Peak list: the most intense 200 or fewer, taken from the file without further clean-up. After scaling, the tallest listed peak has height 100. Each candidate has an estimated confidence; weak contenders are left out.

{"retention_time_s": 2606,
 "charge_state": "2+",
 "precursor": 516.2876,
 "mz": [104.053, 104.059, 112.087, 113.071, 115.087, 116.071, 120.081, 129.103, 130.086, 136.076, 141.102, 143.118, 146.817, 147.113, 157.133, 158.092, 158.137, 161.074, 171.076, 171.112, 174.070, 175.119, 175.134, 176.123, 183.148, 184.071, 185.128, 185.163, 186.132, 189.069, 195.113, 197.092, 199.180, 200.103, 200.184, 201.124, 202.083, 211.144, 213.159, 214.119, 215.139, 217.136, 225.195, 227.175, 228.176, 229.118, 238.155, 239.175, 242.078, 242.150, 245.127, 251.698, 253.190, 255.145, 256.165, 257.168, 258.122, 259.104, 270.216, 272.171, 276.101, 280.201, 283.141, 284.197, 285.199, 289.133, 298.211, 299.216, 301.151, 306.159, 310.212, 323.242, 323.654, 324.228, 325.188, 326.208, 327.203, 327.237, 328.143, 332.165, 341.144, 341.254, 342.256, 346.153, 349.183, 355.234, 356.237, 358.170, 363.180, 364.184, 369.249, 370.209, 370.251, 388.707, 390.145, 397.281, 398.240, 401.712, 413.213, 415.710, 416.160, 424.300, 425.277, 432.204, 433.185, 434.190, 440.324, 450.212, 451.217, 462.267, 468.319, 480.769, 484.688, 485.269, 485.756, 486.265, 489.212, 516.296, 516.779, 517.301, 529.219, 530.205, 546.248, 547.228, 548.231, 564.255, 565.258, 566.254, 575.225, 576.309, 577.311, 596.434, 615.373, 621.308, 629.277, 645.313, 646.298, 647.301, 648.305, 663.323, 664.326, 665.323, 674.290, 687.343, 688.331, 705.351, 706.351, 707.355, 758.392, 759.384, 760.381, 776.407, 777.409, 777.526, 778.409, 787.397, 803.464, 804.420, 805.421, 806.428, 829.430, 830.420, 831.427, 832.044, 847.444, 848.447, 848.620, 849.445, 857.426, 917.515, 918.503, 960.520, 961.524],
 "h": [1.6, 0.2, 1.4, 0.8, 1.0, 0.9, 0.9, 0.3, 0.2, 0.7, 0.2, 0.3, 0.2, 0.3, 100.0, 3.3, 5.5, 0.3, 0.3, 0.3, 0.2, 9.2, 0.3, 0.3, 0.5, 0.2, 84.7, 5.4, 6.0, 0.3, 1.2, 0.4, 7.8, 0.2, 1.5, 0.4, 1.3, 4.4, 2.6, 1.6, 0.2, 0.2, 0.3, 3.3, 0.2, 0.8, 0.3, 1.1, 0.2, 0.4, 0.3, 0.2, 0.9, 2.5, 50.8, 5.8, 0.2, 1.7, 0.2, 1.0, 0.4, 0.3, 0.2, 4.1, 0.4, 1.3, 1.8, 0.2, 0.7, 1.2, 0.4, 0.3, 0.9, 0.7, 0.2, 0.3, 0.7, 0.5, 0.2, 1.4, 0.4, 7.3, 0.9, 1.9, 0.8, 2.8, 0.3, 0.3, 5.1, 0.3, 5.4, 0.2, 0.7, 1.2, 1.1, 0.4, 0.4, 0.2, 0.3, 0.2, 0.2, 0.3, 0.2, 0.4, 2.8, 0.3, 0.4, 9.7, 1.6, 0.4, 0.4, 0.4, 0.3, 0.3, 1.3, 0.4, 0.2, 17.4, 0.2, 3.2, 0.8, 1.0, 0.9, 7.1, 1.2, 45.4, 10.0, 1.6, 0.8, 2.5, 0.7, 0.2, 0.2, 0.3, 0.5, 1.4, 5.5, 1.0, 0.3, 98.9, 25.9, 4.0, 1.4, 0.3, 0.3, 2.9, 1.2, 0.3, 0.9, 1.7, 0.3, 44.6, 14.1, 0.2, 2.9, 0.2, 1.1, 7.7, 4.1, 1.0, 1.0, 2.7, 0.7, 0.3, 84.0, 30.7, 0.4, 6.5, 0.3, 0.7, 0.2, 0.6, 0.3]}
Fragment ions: y1 +R (175.119) | y2 +M (306.159) | y3 +G (363.180) | y4 +S (450.212) | y5 +N (564.255) | y6 +V (663.323) | y6²⁺ (332.165) | y7 +I (776.407) | y7²⁺ (388.707) | y8 +A (847.444) | y9 +L (960.520) | y9²⁺ (480.769) | b2 +AL (185.128) | b3 +A (256.165) | b4 +I (369.249) | b5 +V (468.319) | y1-NH3 (158.092) | y2-NH3 (289.133) | y3-NH3 (346.153) | y4-H2O (432.204) | y4-NH3 (433.185) | y5-H2O (546.248) | y5-NH3 (547.228) | y6-H2O (645.313) | y6-NH3 (646.298) | y6-NH3²⁺ (323.654) | y7-H2O (758.392) | y7-NH3 (759.384) | y8-H2O (829.430) | y8-NH3 (830.420) | y8-NH3²⁺ (415.710) | b3-H2O (238.155) | a2 (157.133) | a4 (341.254) | a5 (440.324) | internal GM-CO (161.074) | internal NS-H2O (184.071) | internal IV-CO (185.163) | internal GM (189.069) | internal NS (202.083) | internal IV (213.159) | internal VN (214.119) | internal NSG (259.104) | internal SGM (276.101) | internal VNS-H2O (283.141) | internal AIV (284.197) | internal LAI (298.211) | internal VNS (301.151) | internal IVN (327.203) | internal VNSG (358.170) | internal NSGM (390.145) | internal LAIV (397.281) | internal AIVN (398.240) | imm. M (104.053) | imm. R-NH3 (112.087) | a2+i (158.137) | y1+i (176.123) | b2+i (186.132) | b3+i (257.168) | internal AIV+i (285.199) | internal LAI+i (299.216) | a4+i (342.256) | y3+i (364.184) | b4+i (370.251) | y4-NH3+i (434.190) | y4+i (451.217) | y5-NH3+i (548.231) | y5+i (565.258) | y6-NH3+i (647.301) | y6-NH3+2i (648.305) | y6+i (664.326) | y7-NH3+i (760.381) | y7+i (777.409) | y7+2i (778.409) | y8-NH3+i (831.427) | y8+i (848.447) | y8+2i (849.445) | y9+i (961.524)
ID: ALAIVNSGMR
Conf.: secure, 99%
Calculated monoisotopic mass: 1030.5593 Da; Precursor mass error: +1.3 ppm; Intensity explained: 88%; Bonds covered: 9 of 9; Protein match: Aldehyde oxidase (AOX1, Q06278); Position in protein: 437-446; Neutral mass: 1030.561 Da

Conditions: The sample was sourced from Homo sapiens. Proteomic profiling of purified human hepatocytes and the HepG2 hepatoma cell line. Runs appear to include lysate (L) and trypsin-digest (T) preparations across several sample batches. Experimental condition: method: Q Exactive, LC-MS/MS. Fragmentation used: HCD.